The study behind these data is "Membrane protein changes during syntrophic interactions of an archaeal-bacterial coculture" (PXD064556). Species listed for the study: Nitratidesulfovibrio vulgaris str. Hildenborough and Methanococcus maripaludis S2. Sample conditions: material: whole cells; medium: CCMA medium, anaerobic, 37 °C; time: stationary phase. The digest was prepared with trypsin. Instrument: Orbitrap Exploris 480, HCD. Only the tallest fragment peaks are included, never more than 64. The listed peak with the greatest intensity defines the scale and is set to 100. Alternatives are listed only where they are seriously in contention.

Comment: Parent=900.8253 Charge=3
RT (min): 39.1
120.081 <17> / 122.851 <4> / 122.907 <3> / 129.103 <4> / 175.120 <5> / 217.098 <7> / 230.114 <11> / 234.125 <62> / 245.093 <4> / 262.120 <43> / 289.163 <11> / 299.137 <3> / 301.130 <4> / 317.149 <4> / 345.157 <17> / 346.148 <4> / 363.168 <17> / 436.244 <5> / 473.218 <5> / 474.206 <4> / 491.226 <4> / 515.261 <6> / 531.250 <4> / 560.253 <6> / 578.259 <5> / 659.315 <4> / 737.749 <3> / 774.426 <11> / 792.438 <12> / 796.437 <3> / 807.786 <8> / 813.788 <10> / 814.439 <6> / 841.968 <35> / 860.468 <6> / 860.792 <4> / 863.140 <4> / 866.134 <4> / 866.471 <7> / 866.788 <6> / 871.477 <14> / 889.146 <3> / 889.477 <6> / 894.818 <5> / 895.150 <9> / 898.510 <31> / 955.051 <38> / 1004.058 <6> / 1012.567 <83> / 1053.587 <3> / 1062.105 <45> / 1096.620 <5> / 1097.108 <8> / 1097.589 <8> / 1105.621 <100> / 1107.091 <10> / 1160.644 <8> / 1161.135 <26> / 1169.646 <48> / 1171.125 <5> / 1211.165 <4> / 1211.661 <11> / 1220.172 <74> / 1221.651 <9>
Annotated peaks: y19(2+) = 1105.621, y17(2+) = 1012.567, y21(2+) = 1220.172, a2 = 234.125, y20(2+) = 1169.646, y18(2+) = 1062.105, b2 = 262.120, y16(2+) = 955.051, y14(2+) = 841.968, y15(2+) = 898.510, y20-NH3(2+) = 1161.135, b3 = 363.168, immonium F = 120.081, b3-H2O = 345.157, y7 = 871.477, y13(2+) = 792.438, int(TQ) = 230.114, y2 = 289.163, y21-NH3(2+) = 1211.661, y21(3+) = 813.788, parent-NH3(3+) = 895.150, y19-NH3(2+) = 1097.108, y20-H2O(2+) = 1160.644, y17-NH3(2+) = 1004.058, b5-H2O = 560.253, y4 = 515.261, y19-H2O(2+) = 1096.620, y7(2+) = 436.244, b5 = 578.259, b4-H2O = 473.218, y1 = 175.120, parent-H2O(3+) = 894.818, y21-H2O(2+) = 1211.165, b4-NH3 = 474.206, b2-NH3 = 245.093, int(TQS) = 317.149, b4 = 491.226, b6-H2O = 659.315, y18-NH3(2+) = 1053.587, int(TQS-H2O) = 299.137
Putative peptide: NFTQSVDLIVNLKELDLSRPENR
Probability correct: 0.99
Calculated monoisotopic mass: 2699.4242 Da; Error: +11.0 ppm; Share of listed intensity explained: 86%; Backbone bonds with an ion: 13 of 22; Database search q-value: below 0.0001; Protein's organism: Methanococcus maripaludis; Order taken from the database: N1-F2, N11-D16, L17-R19, P20-E21